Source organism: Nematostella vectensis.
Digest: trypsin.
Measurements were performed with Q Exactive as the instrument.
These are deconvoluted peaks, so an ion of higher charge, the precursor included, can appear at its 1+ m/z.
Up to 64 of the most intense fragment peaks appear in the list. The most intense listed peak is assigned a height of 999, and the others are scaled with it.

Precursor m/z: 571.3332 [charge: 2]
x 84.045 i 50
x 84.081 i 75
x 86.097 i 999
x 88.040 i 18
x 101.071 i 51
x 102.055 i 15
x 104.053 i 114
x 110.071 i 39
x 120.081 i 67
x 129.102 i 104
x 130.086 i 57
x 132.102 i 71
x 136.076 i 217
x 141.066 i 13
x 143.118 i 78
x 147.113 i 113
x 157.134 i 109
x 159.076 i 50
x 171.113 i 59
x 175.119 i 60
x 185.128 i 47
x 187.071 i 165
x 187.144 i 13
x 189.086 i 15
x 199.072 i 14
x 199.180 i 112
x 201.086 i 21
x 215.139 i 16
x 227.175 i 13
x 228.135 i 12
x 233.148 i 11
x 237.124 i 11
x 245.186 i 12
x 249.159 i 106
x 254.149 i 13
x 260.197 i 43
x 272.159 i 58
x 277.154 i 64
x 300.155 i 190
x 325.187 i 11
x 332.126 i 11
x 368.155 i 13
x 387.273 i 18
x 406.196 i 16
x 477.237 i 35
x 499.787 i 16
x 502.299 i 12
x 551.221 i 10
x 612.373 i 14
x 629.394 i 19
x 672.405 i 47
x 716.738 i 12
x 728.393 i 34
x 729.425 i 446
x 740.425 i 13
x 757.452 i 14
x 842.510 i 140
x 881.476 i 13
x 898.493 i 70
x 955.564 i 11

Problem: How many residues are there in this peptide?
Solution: Its length is 11 residues.

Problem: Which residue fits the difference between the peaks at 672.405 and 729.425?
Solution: Observed 57.020, residue mass 57.021, matched to glycine (G).

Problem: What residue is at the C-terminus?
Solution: Arginine, written R.

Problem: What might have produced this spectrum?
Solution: GELIGGLDIVR (prob. 0.99)

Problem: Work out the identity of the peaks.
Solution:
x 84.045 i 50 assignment immonium E-H2O
x 84.081 i 75 assignment n/a
x 86.097 i 999 assignment immonium L/I
x 88.040 i 18 assignment immonium D
x 101.071 i 51 assignment n/a
x 102.055 i 15 assignment immonium E
x 104.053 i 114 assignment n/a
x 110.071 i 39 assignment n/a
x 120.081 i 67 assignment n/a
x 129.102 i 104 assignment n/a
x 130.086 i 57 assignment n/a
x 132.102 i 71 assignment n/a
x 136.076 i 217 assignment n/a
x 141.066 i 13 assignment n/a
x 143.118 i 78 assignment int. IG-CO
x 147.113 i 113 assignment n/a
x 157.134 i 109 assignment n/a
x 159.076 i 50 assignment a2
x 171.113 i 59 assignment int. IG
x 175.119 i 60 assignment y1
x 185.128 i 47 assignment n/a
x 187.071 i 165 assignment b2
x 187.144 i 13 assignment n/a
x 189.086 i 15 assignment n/a
x 199.072 i 14 assignment n/a
x 199.180 i 112 assignment int. LI-CO
x 201.086 i 21 assignment n/a
x 215.139 i 16 assignment n/a
x 227.175 i 13 assignment int. LI
x 228.135 i 12 assignment int. IGG
x 233.148 i 11 assignment n/a
x 237.124 i 11 assignment n/a
x 245.186 i 12 assignment n/a
x 249.159 i 106 assignment n/a
x 254.149 i 13 assignment n/a
x 260.197 i 43 assignment n/a
x 272.159 i 58 assignment a3
x 277.154 i 64 assignment n/a
x 300.155 i 190 assignment b3
x 325.187 i 11 assignment n/a
x 332.126 i 11 assignment n/a
x 368.155 i 13 assignment n/a
x 387.273 i 18 assignment y3
x 406.196 i 16 assignment n/a
x 477.237 i 35 assignment n/a
x 499.787 i 16 assignment n/a
x 502.299 i 12 assignment y4
x 551.221 i 10 assignment n/a
x 612.373 i 14 assignment n/a
x 629.394 i 19 assignment n/a
x 672.405 i 47 assignment y6
x 716.738 i 12 assignment n/a
x 728.393 i 34 assignment n/a
x 729.425 i 446 assignment y7
x 740.425 i 13 assignment n/a
x 757.452 i 14 assignment n/a
x 842.510 i 140 assignment y8
x 881.476 i 13 assignment n/a
x 898.493 i 70 assignment n/a
x 955.564 i 11 assignment n/a

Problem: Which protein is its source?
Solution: Thioredoxin domain-containing protein (NEMVEDRAFT_v1g89807, A7RQK5), residues 277 to 287.

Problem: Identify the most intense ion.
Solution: m/z 86.097 is immonium L/I: the immonium ion of leucine or isoleucine.

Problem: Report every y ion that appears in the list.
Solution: y1, y3, y4, y6, y7 and y8.

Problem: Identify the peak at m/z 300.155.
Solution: The annotation at m/z 300.155 is b3, which stands for the first 3 residues (GEL), charge 1+.